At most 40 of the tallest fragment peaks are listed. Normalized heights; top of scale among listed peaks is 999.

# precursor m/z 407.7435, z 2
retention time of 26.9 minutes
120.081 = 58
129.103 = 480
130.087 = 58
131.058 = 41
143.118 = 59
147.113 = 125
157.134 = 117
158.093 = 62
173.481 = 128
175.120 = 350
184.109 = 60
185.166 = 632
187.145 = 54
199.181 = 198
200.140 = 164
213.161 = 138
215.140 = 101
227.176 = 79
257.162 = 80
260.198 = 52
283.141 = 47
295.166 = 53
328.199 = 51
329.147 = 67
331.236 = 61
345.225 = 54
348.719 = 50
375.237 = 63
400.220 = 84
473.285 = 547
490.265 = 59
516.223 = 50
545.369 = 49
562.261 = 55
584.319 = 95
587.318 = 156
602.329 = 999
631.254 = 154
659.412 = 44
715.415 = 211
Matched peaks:
158.09  y1-NH3
175.12  y1
185.17  a2
213.16  b2
257.16  y2-NH3
328.20  y3-NH3
329.15  internal EGAA
345.23  y3
473.29  y5
584.32  y6-H2O
602.33  y6
715.42  y7
Match: VLEGAAVR [firm]
PTMs: none | Precursor mass error: +2.0 ppm | Intensity explained: 55% | Cleavages seen: 5 of 7 | Neutral mass: 813.472 Da

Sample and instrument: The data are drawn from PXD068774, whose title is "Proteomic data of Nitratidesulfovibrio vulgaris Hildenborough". This sample is of Nitratidesulfovibrio vulgaris str. Hildenborough origin. Conditions of this sample: strain: Hildenborough DSM 644; material: whole cell pellet; treatment: no sulfamethoxazole; dose: 0 µM; medium: hydrogen, acetate, sulfate; time: day 31, late stationary phase; extract: tryptic digest of crude extract. Digestion was done with trypsin. Acquisition details: instrument Orbitrap Fusion, fragmentation HCD.